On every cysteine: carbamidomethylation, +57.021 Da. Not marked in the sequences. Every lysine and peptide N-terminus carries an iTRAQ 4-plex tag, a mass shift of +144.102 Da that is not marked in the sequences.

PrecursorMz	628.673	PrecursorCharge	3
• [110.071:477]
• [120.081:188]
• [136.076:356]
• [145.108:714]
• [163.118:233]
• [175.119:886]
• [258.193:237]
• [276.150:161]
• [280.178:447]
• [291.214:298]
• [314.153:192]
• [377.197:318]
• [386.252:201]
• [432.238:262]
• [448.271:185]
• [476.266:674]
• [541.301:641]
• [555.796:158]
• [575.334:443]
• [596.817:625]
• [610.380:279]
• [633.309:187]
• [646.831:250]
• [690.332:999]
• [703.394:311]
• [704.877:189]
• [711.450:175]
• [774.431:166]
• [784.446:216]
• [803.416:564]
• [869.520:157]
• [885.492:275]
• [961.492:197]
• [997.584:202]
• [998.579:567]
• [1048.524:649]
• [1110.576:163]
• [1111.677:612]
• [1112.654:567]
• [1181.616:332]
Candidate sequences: {"MTVVQAYINEKHY": "strong, 90%"}
Modifications: only the fixed ones | Molecular formula: C80[13C]6H134N20[15N]2O23S | Theoretical neutral mass: 1882.9855 Da | Share of listed intensity explained: 33% | Protein match: Plasma membrane calcium-transporting ATPase 1 (Atp2b1, G5E829) | Species: Mus musculus
Peaks accounted for:
• [110.071:477] imm H
• [120.081:188] ?
• [136.076:356] imm Y
• [145.108:714] intact tag
• [163.118:233] ?
• [175.119:886] ?
• [258.193:237] ?
• [276.150:161] b1
• [280.178:447] ?
• [291.214:298] ?
• [314.153:192] ?
• [377.197:318] b2
• [386.252:201] ?
• [432.238:262] ?
• [448.271:185] a3
• [476.266:674] b3
• [541.301:641] ?
• [555.796:158] y7 2+
• [575.334:443] b4
• [596.817:625] ?
• [610.380:279] ?
• [633.309:187] ?
• [646.831:250] y9-NH3 2+
• [690.332:999] ?
• [703.394:311] b5
• [704.877:189] y10 2+
• [711.450:175] ?
• [774.431:166] b6
• [784.446:216] ?
• [803.416:564] ?
• [869.520:157] ?
• [885.492:275] ?
• [961.492:197] ?
• [997.584:202] ?
• [998.579:567] ?
• [1048.524:649] ?
• [1110.576:163] y7
• [1111.677:612] ?
• [1112.654:567] ?
• [1181.616:332] y8

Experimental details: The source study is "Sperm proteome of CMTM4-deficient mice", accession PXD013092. The sample originates from Mus musculus. Recorded for this sample: material: sperm; itraq mix: Cmtm4 knockout and wild type. Proteins were cut into peptides with trypsin. Acquisition was done on Q Exactive.